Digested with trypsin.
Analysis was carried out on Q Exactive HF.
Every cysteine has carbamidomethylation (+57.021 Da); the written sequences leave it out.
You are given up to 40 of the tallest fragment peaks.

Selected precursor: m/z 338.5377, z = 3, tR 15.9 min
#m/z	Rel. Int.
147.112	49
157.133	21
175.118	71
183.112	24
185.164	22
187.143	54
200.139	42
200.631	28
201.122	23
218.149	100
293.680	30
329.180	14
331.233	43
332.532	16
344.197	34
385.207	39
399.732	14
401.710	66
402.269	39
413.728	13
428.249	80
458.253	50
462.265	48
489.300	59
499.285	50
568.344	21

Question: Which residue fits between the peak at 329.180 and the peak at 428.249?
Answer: Difference 99.069, in line with valine (V) (residue mass 99.068).

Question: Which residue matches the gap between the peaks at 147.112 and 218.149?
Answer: The residue mass of alanine (A) is 71.037, which matches the gap of 71.037.

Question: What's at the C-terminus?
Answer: K, that is, lysine.

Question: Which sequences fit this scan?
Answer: AKEVPSAIAK (confidence 0.99)

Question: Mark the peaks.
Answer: y_1 147.112, b_2-NH3 183.112, b_2 200.139, y_2-NH3 201.122, y_2 218.149, y_6++ 293.680, b_3 329.180, y_3 331.233, p-H2O+++ 332.532, y_4 402.269, b_4 428.249, y_5 489.300, y_6-H2O 568.344

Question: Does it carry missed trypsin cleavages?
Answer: Yes, 1: after K2.

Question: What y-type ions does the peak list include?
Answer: y1, y2, y3, y4, y5 and y6.

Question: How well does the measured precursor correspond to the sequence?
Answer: Referenced to the computed m/z of 338.5378, the error is -0.4 ppm.